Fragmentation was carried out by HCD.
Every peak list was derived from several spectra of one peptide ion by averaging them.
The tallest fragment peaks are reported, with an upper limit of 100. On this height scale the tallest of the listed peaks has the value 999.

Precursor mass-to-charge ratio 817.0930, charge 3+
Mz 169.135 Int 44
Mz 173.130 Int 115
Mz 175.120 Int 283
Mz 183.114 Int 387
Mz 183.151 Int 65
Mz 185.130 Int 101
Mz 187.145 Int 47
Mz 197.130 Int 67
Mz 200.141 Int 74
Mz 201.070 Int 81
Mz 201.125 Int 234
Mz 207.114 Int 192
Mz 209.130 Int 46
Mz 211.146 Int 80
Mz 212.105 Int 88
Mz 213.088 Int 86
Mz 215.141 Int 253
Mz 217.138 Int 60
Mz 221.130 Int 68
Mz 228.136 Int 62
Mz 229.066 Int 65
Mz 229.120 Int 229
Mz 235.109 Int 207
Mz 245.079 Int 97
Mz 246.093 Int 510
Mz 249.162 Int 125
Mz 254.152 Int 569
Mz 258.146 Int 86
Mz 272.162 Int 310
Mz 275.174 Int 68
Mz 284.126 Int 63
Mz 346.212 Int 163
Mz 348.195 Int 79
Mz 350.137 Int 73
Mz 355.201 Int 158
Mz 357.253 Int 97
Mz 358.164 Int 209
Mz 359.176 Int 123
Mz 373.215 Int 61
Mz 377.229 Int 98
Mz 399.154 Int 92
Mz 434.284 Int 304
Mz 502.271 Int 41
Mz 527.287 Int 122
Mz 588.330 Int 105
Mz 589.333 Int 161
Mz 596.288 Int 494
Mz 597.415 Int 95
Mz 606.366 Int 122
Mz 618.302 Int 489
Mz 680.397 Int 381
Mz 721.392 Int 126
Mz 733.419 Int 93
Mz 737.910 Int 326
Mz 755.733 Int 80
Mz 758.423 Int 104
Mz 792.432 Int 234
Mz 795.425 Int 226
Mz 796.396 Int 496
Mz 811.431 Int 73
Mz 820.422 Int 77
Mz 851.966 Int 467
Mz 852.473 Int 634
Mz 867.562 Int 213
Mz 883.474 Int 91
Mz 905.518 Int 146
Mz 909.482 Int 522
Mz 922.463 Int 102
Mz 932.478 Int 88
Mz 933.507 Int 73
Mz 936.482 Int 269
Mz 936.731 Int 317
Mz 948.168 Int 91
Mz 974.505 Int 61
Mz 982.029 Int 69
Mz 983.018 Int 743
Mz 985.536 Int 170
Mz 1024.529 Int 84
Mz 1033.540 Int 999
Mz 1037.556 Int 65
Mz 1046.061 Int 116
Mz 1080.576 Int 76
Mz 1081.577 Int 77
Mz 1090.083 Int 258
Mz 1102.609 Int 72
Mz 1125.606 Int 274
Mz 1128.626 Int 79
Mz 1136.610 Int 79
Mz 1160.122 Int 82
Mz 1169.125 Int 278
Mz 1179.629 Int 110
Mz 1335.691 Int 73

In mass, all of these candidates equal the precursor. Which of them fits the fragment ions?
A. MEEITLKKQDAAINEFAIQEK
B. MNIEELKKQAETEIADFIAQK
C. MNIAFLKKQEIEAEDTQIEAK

B, namely MNIEELKKQAETEIADFIAQK. Ion types: b and y; matched: 1 for A, 12 for B and 5 for C.

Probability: 99%
Peak labels:
y2 275.174
y3 346.212
y5 606.366
y6 721.392
y7 792.432
y8 905.518
y12 1335.691
y18++ 1046.061
y19++ 1102.609
b2 246.093
b3 359.176
b16++ 922.463
y2-NH3 258.146
y15-NH3++ 851.966
y18-NH3++ 1037.556
b2-NH3 229.066
b14-H2O++ 820.422
prec-NH3+++ 811.431
y15-NH3++ iso1 852.473